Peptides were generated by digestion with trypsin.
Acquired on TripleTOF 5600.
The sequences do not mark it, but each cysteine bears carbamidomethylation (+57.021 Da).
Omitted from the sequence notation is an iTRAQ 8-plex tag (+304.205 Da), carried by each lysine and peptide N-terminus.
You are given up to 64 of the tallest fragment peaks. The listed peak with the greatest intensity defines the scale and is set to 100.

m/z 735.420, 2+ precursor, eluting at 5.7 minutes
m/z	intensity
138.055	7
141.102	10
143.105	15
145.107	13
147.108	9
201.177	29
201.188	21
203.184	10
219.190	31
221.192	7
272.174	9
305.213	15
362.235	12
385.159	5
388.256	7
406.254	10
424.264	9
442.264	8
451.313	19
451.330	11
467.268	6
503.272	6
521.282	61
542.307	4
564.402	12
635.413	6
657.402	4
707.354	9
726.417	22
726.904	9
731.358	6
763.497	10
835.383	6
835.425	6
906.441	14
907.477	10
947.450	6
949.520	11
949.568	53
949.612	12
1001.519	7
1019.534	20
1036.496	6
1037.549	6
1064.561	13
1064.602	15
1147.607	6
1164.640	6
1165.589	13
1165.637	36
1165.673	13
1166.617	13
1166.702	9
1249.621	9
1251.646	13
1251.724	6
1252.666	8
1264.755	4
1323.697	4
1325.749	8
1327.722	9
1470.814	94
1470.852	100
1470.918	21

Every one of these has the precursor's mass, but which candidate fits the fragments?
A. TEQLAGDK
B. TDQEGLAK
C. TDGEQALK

TDGEQALK, option C. Matched b and y ion counts: 4 for A, 7 for B and 11 for C.

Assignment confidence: near certain
Peak annotations: y1 = 451.313; y2 = 564.402; y4 = 763.497; y6 = 949.568; y7 = 1064.602; b1 = 406.254; b2 = 521.282; b4 = 707.354; b5 = 835.425; b6 = 906.441; b7 = 1019.534; b2-H2O = 503.272; b7-H2O = 1001.519; parent-H2O++ = 726.417; parent-NH3++ = 726.904; tag ion = 305.213